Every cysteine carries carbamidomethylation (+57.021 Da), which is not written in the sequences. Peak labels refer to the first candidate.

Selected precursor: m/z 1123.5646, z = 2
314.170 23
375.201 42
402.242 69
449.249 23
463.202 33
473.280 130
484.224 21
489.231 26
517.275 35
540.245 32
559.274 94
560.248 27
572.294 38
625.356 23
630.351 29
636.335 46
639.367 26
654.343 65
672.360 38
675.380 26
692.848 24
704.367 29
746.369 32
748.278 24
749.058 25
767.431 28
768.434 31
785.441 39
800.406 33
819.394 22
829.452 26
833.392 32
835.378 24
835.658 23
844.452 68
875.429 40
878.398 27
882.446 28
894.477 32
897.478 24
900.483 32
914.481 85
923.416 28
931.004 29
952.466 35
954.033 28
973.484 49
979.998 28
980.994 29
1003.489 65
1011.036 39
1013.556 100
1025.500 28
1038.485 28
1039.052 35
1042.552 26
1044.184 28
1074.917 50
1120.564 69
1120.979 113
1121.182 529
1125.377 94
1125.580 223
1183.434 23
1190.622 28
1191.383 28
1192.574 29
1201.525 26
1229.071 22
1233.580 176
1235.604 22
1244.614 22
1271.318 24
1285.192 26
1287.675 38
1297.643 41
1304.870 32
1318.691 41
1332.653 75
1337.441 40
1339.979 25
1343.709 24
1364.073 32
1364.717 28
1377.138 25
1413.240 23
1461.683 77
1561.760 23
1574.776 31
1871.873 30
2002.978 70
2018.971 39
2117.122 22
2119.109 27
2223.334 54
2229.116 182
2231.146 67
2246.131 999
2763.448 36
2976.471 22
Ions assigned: 402.242 is y3 +NLR, 473.280 is y4 +A, 844.452 is y7 +EEL, 973.484 is y8 +E, 1233.580 is y10 +ME, 1332.653 is y11 +V, 1461.683 is y12 +E, 1574.776 is y13 +L, 559.274 is b5, 672.360 is b6 +L, 785.441 is b7 +L, 914.481 is b8 +E, 1013.556 is b9 +V, 654.343 is b6-H2O, 767.431 is b7-H2O, 2246.131 is precursor
Shortlist: {"TIEQSLLEVMEEEELANLR": "high, 99%"}
Precursor error: -0.1 ppm; Explained intensity: 37%; Bond coverage: 9 of 18; Observed mass: 2245.115 Da

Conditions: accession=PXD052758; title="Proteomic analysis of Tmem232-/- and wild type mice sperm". Sampled organism(s): Mus musculus. Sample conditions: material: sperm from caudal epididymis; time: 8 weeks old; multiplexed genotypes: Tmem232 knockout and wild type. enzyme=trypsin. What were the spectra measured on? timsTOF Pro. Note that fragments of known charge are reported as if singly charged.